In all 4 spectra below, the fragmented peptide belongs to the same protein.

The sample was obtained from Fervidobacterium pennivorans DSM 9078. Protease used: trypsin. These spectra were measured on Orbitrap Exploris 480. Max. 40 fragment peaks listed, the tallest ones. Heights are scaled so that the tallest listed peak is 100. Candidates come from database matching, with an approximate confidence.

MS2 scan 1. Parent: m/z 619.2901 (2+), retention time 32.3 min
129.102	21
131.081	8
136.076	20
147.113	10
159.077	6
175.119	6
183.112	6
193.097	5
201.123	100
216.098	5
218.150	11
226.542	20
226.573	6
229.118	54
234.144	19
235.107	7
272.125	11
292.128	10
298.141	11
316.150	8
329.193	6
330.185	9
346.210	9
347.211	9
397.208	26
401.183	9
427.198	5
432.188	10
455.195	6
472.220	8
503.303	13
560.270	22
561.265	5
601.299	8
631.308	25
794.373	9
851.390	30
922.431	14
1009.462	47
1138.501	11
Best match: VESAGYAYYSK
Reliability: almost certain, 99%
Fragment matches: 129.102 is y1-H2O | 131.081 is int(SA-CO) | 136.076 is imm. Y | 147.113 is y1 | 159.077 is int(SA) | 201.123 is a2 | 216.098 is int(SAG) | 229.118 is b2 | 234.144 is y2 | 235.107 is int(YA) | 292.128 is int(AGY) | 298.141 is b3-H2O | 316.150 is b3 | 397.208 is y3 | 455.195 is int(GYAY) | 560.270 is y4 | 631.308 is y5 | 794.373 is y6 | 851.390 is y7 | 922.431 is y8 | 1009.462 is y9 | 1138.501 is y10

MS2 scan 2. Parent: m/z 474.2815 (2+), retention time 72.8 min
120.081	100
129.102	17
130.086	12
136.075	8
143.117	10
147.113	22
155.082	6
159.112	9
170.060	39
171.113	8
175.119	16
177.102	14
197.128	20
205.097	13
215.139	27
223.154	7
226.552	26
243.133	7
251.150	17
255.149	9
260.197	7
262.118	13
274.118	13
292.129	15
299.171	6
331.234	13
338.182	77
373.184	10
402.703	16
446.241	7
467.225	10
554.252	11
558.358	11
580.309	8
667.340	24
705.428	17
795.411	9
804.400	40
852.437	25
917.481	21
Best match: ELFNIAIK
Reliability: almost certain, 99%
Fragment matches: 120.081 is imm. F | 129.102 is y1-H2O | 130.086 is y1-NH3 | 147.113 is y1 | 215.139 is a2 | 243.133 is b2 | 260.197 is y2 | 299.171 is int(NIA) | 331.234 is y3 | 446.241 is int(FNIA) | 558.358 is y5 | 705.428 is y6
Probable second peptide in the scan: LGFSVIHLTDYR, charge 3, m/z 474.26; its peaks: 171.113 is b2 | 175.119 is y1 | 338.182 is y2 | 554.252 is y4 | 667.340 is y5 | 804.400 is y6 | 917.481 is y7

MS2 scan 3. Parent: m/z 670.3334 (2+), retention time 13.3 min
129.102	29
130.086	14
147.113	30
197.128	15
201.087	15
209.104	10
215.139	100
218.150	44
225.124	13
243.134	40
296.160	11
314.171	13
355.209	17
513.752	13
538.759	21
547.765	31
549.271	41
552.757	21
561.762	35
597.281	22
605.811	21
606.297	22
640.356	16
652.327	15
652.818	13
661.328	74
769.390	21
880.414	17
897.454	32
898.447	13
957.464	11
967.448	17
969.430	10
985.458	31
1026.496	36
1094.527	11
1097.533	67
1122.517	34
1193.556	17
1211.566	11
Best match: ELAEQEREHAK
Reliability: almost certain, 99%
Fragment matches: 129.102 is y1-H2O | 130.086 is y1-NH3 | 147.113 is y1 | 201.087 is int(AE) | 209.104 is int(HA) | 215.139 is a2 | 218.150 is y2 | 225.124 is b2-H2O | 243.134 is b2 | 296.160 is b3-H2O | 314.171 is b3 | 355.209 is y3 | 513.752 is y8^2 | 549.271 is y9^2 | 552.757 is b9-H2O^2 | 561.762 is b9^2 | 597.281 is b10^2 | 605.811 is y10^2 | 640.356 is y5 | 661.328 is precursor-H2O^2 | 769.390 is y6 | 897.454 is y7 | 957.464 is a8 | 967.448 is b8-H2O | 985.458 is b8 | 1026.496 is y8 | 1094.527 is a9 | 1097.533 is y9 | 1122.517 is b9 | 1193.556 is b10

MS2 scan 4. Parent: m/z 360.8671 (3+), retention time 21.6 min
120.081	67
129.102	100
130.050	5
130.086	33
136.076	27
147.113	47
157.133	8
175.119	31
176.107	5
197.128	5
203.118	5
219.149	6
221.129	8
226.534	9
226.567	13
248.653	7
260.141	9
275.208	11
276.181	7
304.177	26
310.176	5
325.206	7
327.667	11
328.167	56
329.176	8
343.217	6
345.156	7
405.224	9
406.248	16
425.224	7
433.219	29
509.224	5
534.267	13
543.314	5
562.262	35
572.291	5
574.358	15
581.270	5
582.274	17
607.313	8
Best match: RFEELMKK
Reliability: highly likely, 85%
Other contenders: RFEEIMKK, less likely, 15%
Leucine and isoleucine cannot be told apart here.
Fragment matches (first sequence): 120.081 is imm. F | 129.102 is y1-H2O | 130.086 is y1-NH3 | 147.113 is y1 | 260.141 is int(MK) | 275.208 is y2 | 276.181 is a2 | 304.177 is b2 | 405.224 is a3 | 406.248 is y3 | 433.219 is b3 | 534.267 is a4 | 562.262 is b4

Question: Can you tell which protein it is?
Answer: Rubrerythrin diiron-binding domain-containing protein (Ferpe_1144, H9UCK2).

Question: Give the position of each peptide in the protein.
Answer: ELFNIAIK (5-12), VESAGYAYYSK (13-23), ELAEQEREHAK (38-48), RFEELMKK (49-56).

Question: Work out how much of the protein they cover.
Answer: 24% of the protein: 38 of 159 residues.